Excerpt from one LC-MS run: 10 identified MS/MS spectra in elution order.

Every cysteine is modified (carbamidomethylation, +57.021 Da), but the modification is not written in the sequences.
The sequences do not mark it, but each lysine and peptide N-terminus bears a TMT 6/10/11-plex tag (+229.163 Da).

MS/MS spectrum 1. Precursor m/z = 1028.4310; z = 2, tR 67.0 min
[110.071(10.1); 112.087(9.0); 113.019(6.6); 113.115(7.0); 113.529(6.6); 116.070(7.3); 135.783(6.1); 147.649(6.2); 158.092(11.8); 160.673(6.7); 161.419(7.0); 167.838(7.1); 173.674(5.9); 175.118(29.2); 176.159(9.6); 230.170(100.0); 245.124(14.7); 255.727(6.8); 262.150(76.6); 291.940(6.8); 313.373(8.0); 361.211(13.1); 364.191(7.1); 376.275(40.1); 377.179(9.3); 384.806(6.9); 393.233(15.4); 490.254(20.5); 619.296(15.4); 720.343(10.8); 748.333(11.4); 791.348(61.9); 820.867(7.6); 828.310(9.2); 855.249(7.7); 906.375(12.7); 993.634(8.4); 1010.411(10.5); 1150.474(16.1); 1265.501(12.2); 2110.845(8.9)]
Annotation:
175.118 → y1 +R
262.150 → y2 +S
377.179 → y3 +D
791.348 → y7
906.375 → y8 +N[+0.9840]
361.211 → b1 +M
490.254 → b2 +E
619.296 → b3 +E
748.333 → b4 +E
1150.474 → b8
1265.501 → b9 +N[+0.9840]
158.092 → y1-NH3
245.124 → y2-NH3
720.343 → a4
112.087 → imm R-NH3
230.170 → cleaved tag
Best candidate: MEEEGTEDN[+0.9840]GLEDDSR, fairly high
Precursor mass error: +2.4 ppm
Intensity explained: 65%
Backbone bonds with an ion: 9 of 15
Measured neutral mass: 2054.847 Da
Stretches of unproven order: G5-D8, G10-D13

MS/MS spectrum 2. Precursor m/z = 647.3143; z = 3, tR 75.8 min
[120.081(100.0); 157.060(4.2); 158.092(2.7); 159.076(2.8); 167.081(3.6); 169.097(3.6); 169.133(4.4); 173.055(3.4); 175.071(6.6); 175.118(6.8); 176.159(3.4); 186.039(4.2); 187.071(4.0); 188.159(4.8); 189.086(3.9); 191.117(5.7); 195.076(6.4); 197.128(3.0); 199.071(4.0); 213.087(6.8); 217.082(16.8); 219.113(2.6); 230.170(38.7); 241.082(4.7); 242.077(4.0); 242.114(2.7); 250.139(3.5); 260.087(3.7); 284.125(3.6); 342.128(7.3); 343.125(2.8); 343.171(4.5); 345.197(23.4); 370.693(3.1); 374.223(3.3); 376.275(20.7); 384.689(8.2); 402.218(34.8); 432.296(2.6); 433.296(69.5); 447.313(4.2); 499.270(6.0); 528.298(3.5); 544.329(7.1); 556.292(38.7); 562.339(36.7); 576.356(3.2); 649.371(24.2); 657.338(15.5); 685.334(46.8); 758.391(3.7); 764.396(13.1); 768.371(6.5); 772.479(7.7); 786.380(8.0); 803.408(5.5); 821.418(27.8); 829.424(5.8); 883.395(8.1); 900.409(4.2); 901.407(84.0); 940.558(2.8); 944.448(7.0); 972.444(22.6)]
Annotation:
376.275 → y1 +K
433.296 → y2 +G
562.339 → y3 +E
649.371 → y4 +S
764.396 → y5 +N[+0.9840]
821.418 → y6 +G
345.197 → b1 +D
402.218 → b2 +G
499.270 → b3 +P
556.292 → b4 +G
685.334 → b5 +E
786.380 → b6 +T
901.407 → b7 +D
972.444 → b8 +A
544.329 → y3-H2O
803.408 → y6-H2O
768.371 → b6-H2O
883.395 → b7-H2O
374.223 → a2
528.298 → a4
657.338 → a5
758.391 → a6
944.448 → a8
159.076 → GE-CO internal
173.055 → GN[+0.9840] internal
187.071 → GE internal
189.086 → TD-CO internal
191.117 → AF-CO internal
199.071 → TD-H2O internal
217.082 → TD internal
219.113 → AF internal
242.077 → GN[+0.9840]S-H2O internal
260.087 → GN[+0.9840]S internal
284.125 → PGE internal
120.081 → imm F
230.170 → cleaved tag
Best candidate: DGPGETDAFGN[+0.9840]SEGK, high
Precursor mass error: -0.1 ppm
Intensity explained: 85%
Backbone bonds with an ion: 14 of 14
Measured neutral mass: 1938.921 Da
Stretches of unproven order: none

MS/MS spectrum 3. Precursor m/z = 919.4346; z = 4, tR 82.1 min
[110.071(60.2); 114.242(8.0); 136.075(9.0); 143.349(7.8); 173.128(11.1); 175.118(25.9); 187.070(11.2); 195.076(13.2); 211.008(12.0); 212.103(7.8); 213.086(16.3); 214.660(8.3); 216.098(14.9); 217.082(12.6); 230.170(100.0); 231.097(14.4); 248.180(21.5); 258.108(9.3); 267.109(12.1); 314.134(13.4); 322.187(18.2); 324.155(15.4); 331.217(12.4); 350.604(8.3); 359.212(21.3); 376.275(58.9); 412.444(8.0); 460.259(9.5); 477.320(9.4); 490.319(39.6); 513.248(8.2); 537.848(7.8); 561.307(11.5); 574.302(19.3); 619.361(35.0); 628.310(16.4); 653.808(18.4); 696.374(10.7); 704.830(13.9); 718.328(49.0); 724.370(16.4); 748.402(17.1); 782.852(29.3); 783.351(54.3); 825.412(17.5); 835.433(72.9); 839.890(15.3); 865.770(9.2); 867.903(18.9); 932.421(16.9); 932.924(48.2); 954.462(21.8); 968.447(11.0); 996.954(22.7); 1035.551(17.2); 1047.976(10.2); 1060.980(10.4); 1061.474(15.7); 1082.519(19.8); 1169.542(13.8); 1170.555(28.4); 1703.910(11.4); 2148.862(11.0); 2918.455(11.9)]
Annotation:
376.275 → y1 +K
490.319 → y2 +N
619.361 → y3 +E
748.402 → y4 +E
835.433 → y5 +S
1035.551 → y7 +TV
359.212 → b1 +E
460.259 → b2 +T
561.307 → b3 +T
724.370 → b4 +Y
825.412 → b5 +T
954.462 → b6 +E
1082.519 → b7 +Q
1169.542 → b8 +S
653.808 → b9++ +H
718.328 → b10++ +E
782.852 → b11++ +E
867.903 → b13++ +LG
932.421 → b14++ +E
1060.980 → b17++ +AGE
331.217 → a1
696.374 → a4
187.070 → GE internal
213.086 → TE-H2O internal
216.098 → QS internal
217.082 → SE internal
231.097 → TE internal
258.108 → EQ internal
267.109 → HE internal
110.071 → imm H
136.075 → imm Y
230.170 → cleaved tag
783.351 → b11++ isotope
932.924 → b14++ isotope
1061.474 → b17++ isotope
1170.555 → b8 isotope
Best candidate: ETTYTEQSHEELGEAGEASQTETVSEENK isolated at M+3, high
Intensity explained: 73%
Backbone bonds with an ion: 20 of 28
Measured neutral mass: 3673.709 Da (M+3 peak)
Stretches of unproven order: L12-G13, A15-E17, A18-E22, T23-V24

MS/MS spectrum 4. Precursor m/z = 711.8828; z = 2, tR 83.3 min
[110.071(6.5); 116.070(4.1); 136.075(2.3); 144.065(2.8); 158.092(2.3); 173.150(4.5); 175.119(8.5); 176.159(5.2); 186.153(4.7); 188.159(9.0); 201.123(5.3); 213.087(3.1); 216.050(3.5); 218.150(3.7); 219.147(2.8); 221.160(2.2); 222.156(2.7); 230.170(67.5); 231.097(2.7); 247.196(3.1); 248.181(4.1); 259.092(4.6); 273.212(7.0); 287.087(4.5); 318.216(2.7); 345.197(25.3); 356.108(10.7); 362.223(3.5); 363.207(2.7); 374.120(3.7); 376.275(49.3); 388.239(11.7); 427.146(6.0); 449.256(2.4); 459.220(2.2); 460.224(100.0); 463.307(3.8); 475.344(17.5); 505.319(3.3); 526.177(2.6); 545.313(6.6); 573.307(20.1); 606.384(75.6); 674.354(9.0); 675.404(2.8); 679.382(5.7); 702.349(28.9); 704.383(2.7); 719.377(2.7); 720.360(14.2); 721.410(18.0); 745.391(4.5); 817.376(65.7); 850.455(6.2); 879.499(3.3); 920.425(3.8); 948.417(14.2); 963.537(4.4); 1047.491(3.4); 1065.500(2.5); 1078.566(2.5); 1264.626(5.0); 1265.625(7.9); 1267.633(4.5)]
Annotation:
376.275 → y1 +K
475.344 → y2 +V
606.384 → y3 +M
721.410 → y4 +N[+0.9840]
850.455 → y5 +E
963.537 → y6 +I
1078.566 → y7 +D
345.197 → b1 +D
460.224 → b2 +D
573.307 → b3 +I
702.349 → b4 +E
817.376 → b5 +N[+0.9840]
948.417 → b6 +M
1047.491 → b7 +V
704.383 → y4-NH3
545.313 → a3
674.354 → a4
920.425 → a6
230.170 → cleaved tag
Best candidate: DDIEN[+0.9840]MVK, high
Precursor mass error: +2.3 ppm
Intensity explained: 71%
Backbone bonds with an ion: 7 of 7
Measured neutral mass: 1421.751 Da
Stretches of unproven order: none

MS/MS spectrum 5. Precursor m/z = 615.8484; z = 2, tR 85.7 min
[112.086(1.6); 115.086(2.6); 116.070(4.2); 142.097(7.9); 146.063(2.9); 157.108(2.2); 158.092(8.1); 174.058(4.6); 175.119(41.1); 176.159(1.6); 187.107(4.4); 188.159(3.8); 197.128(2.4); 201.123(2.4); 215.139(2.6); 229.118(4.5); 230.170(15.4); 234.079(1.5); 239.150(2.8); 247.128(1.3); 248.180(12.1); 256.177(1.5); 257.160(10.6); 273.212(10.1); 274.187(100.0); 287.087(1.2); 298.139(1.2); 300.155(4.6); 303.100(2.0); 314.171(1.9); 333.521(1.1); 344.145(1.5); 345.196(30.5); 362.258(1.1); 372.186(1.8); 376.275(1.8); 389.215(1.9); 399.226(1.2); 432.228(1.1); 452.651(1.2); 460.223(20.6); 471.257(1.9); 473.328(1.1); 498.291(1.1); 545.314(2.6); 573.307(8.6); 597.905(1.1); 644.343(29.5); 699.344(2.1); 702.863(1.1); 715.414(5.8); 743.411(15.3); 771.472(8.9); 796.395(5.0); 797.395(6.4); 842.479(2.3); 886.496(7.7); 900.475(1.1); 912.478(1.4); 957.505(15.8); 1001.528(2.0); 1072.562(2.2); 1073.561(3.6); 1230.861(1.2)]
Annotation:
175.119 → y1 +R
274.187 → y2 +V
389.215 → y3 +D
771.472 → y7
886.496 → y8 +D
345.196 → b1 +N[+0.9840]
460.223 → b2 +D
573.307 → b3 +L
644.343 → b4 +A
743.411 → b5 +V
842.479 → b6 +V
957.505 → b7 +D
157.108 → y1-H2O
158.092 → y1-NH3
256.177 → y2-H2O
257.160 → y2-NH3
372.186 → y3-NH3
471.257 → y4-NH3
432.228 → a2
545.314 → a3
715.414 → a5
201.123 → DL-CO internal
229.118 → DL internal
300.155 → DLA internal
314.171 → VVD internal
399.226 → DLAV internal
112.086 → imm R-NH3
230.170 → cleaved tag
Best candidate: N[+0.9840]DLAVVDVR, high
Precursor mass error: +0.3 ppm
Intensity explained: 77%
Backbone bonds with an ion: 8 of 8
Measured neutral mass: 1229.682 Da
Stretches of unproven order: none

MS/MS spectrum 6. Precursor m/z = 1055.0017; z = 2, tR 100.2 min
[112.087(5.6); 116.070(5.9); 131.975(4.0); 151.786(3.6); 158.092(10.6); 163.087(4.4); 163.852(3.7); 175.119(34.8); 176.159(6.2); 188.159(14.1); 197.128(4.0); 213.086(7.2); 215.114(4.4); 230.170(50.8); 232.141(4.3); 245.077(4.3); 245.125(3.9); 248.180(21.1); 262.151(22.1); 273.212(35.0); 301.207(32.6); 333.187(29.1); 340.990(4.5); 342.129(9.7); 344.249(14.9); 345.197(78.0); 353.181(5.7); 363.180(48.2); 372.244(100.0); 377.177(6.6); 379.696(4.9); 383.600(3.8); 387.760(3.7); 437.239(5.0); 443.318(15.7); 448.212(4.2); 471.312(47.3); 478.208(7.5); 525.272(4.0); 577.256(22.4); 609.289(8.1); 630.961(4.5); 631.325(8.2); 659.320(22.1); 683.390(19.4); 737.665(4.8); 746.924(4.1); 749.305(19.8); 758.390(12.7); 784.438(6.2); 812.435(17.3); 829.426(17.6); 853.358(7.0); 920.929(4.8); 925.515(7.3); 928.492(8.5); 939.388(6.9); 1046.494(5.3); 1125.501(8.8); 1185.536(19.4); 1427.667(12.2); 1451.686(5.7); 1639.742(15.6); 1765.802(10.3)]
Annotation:
175.119 → y1 +R
232.141 → y2 +G
363.180 → y3 +M
478.208 → y4 +D
939.388 → y9
345.197 → b1 +N[+0.9840]
659.320 → b4 +GQE
758.390 → b5 +V
829.426 → b6 +A
928.492 → b7 +V
158.092 → y1-NH3
215.114 → y2-NH3
631.325 → a4
1046.494 → precursor-NH3++
112.087 → imm R-NH3
230.170 → cleaved tag
Best candidate: N[+0.9840]GQEVAVLEASSSEDMGR, high
Precursor mass error: -0.3 ppm
Intensity explained: 34%
Backbone bonds with an ion: 10 of 17
Measured neutral mass: 2107.989 Da
Stretches of unproven order: G2-E4, L8-E9, A10-E14

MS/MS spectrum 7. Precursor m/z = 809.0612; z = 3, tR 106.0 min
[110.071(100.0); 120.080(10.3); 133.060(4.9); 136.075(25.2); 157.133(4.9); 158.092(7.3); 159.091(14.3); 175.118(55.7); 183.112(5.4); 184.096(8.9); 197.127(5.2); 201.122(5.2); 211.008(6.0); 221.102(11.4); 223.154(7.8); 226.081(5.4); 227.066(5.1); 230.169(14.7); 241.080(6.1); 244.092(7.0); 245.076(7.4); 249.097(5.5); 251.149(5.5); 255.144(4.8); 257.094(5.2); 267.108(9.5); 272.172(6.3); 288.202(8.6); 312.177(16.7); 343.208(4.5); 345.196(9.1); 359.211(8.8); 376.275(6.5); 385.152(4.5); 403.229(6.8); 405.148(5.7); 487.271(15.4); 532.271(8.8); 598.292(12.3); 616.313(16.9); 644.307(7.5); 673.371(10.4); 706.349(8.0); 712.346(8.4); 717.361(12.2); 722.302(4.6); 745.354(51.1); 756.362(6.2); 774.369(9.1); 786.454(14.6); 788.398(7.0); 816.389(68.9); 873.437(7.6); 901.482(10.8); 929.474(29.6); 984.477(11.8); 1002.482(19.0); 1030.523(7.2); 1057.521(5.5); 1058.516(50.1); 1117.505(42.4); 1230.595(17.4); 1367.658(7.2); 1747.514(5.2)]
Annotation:
175.118 → y1 +R
403.229 → y3 +ID
532.271 → y4 +E
774.369 → y6 +QN
873.437 → y7 +V
1002.482 → y8 +E
1117.505 → y9 +D
1230.595 → y10 +I
1367.658 → y11 +H
359.211 → b1 +E
487.271 → b2 +Q
616.313 → b3 +Q[+0.9840]
745.354 → b4 +E
816.389 → b5 +A
929.474 → b6 +I
1058.516 → b7 +E
598.292 → b8++ +H
712.346 → b10++ +ID
158.092 → y1-NH3
756.362 → y6-H2O
984.477 → y8-H2O
717.361 → a4
788.398 → a5
901.482 → a6
1030.523 → a7
223.154 → HI-CO internal
226.081 → NE-H2O internal
227.066 → DE-H2O internal
244.092 → NE internal
245.076 → DE internal
249.097 → EH-H2O internal
251.149 → HI internal
267.108 → EH internal
110.071 → imm H
230.169 → cleaved tag
Best candidate: EQQ[+0.9840]EAIEHIDEVQNEIDR, high
Precursor mass error: +0.4 ppm
Intensity explained: 74%
Backbone bonds with an ion: 15 of 17
Measured neutral mass: 2424.162 Da
Stretches of unproven order: Q13-N14, I16-D17

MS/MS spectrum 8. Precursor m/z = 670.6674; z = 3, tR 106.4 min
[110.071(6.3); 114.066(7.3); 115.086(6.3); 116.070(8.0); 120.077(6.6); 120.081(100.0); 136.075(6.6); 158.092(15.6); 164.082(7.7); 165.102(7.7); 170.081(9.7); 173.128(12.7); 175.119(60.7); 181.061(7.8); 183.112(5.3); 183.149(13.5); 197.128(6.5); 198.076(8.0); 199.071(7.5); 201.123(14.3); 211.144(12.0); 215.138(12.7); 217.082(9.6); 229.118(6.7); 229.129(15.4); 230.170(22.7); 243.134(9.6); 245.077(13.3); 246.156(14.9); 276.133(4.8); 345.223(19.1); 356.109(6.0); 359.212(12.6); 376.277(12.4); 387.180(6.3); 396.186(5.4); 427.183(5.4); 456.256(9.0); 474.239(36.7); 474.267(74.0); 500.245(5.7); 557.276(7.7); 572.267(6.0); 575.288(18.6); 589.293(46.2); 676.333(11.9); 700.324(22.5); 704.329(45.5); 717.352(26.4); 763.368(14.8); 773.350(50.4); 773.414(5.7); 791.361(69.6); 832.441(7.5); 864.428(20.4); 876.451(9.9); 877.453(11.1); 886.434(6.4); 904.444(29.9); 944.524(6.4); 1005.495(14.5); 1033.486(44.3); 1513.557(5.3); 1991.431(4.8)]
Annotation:
175.119 → y1 +R
246.156 → y2 +A
345.223 → y3 +V
474.267 → y4 +E
589.293 → y5 +N[+0.9840]
717.352 → y6 +Q
864.428 → y7 +F
359.212 → b1 +E
474.239 → b2 +D
575.288 → b3 +T
704.329 → b4 +E
791.361 → b5 +S
904.444 → b6 +L
1033.486 → b7 +E
158.092 → y1-NH3
229.129 → y2-NH3
456.256 → y4-H2O
572.267 → y5-NH3
700.324 → y6-NH3
557.276 → b3-H2O
773.350 → b5-H2O
886.434 → b6-H2O
676.333 → a4
763.368 → a5
876.451 → a6
1005.495 → precursor++
173.128 → SL-CO internal
183.112 → SL-H2O internal
199.071 → DT-H2O internal
201.123 → SL internal
215.138 → LE-CO internal
217.082 → DT internal
229.118 → EV internal
243.134 → LE internal
245.077 → N[+0.9840]E internal
276.133 → FQ internal
120.081 → imm F
230.170 → cleaved tag
Best candidate: EDTESLEIFQN[+0.9840]EVAR, high
Precursor mass error: +0.6 ppm
Intensity explained: 82%
Backbone bonds with an ion: 14 of 14
Measured neutral mass: 2008.980 Da
Stretches of unproven order: none

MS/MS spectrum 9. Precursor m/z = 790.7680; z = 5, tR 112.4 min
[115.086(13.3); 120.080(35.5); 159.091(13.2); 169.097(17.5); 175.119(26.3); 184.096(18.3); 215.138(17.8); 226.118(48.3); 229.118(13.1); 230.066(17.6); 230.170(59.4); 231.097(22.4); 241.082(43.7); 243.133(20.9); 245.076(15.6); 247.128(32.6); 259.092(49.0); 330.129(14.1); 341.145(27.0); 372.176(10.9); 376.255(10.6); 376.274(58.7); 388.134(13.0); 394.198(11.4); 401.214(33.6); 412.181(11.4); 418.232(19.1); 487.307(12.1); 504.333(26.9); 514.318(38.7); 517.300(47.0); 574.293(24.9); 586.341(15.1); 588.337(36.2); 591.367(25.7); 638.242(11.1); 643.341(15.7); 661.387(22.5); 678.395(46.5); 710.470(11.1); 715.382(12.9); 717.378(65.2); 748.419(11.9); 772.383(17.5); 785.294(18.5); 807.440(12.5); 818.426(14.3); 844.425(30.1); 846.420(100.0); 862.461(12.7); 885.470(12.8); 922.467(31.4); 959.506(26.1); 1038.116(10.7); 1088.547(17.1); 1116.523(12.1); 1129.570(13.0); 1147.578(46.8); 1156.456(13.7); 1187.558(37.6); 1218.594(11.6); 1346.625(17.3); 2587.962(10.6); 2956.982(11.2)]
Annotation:
376.274 → y1 +K
504.333 → y2 +Q
591.367 → y3 +S
678.395 → y4 +S
807.440 → y5 +E
922.467 → y6 +D
1147.578 → y8 +PQ
574.293 → y8++
418.232 → b2 +GM
517.300 → b3 +V
588.337 → b4 +A
717.378 → b5 +E
846.420 → b6 +E
959.506 → b7 +I
1088.547 → b8 +E
1346.625 → b10 +EE
487.307 → y2-NH3
1129.570 → y8-H2O
818.426 → a6
330.129 → AEE internal
341.145 → PQD internal
372.176 → EEI internal
388.134 → EEE internal
412.181 → PAAGD internal
230.170 → cleaved tag
Best candidate: GMVAEEIEEEPAAGDDEELEEEAVPQDESSQK isolated at M+2, fairly high
Intensity explained: 49%
Backbone bonds with an ion: 15 of 31
Measured neutral mass: 3948.804 Da (M+2 peak)
Stretches of unproven order: G1-M2, P11-V24, P25-Q26

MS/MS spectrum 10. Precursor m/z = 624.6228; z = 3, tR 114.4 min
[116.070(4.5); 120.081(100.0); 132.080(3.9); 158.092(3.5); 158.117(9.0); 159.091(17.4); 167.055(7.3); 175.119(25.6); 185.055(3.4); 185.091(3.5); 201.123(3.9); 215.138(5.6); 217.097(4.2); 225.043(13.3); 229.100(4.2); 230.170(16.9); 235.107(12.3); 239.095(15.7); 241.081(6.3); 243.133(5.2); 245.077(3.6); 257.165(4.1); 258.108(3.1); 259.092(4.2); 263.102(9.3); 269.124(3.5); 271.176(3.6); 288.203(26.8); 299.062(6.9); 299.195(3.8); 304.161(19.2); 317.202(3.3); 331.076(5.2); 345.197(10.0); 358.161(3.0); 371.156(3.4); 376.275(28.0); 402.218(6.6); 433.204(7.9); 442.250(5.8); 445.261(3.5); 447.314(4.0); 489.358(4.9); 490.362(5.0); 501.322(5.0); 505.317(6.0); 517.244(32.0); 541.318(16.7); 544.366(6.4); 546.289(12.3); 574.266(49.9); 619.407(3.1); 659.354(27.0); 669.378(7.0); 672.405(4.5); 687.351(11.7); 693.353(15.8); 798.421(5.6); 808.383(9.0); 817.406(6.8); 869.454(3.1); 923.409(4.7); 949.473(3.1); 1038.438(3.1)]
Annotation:
175.119 → y1 +R
304.161 → y2 +E
433.204 → y3 +E
546.289 → y4 +I
693.353 → y5 +F
808.383 → y6 +N[+0.9840]
923.409 → y7 +D
1038.438 → y8 +D
402.218 → b2 +GD
517.244 → b3 +D
574.266 → b4 +G
687.351 → b5 +I
158.092 → y1-NH3
659.354 → a5
215.138 → IE-CO internal
235.107 → FD-CO internal
241.081 → EE-H2O internal
243.133 → IE internal
259.092 → EE internal
263.102 → FD internal
120.081 → imm F
230.170 → cleaved tag
Best candidate: GDDGIFDDN[+0.9840]FIEER, high
Precursor mass error: +2.2 ppm
Intensity explained: 57%
Backbone bonds with an ion: 12 of 13
Measured neutral mass: 1870.847 Da
Stretches of unproven order: G1-D2

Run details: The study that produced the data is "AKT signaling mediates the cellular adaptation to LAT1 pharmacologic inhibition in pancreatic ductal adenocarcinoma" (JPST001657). The biological material was derived from Homo sapiens. The protease here was trypsin. The mass spectrometer used for acquisition was Q Exactive.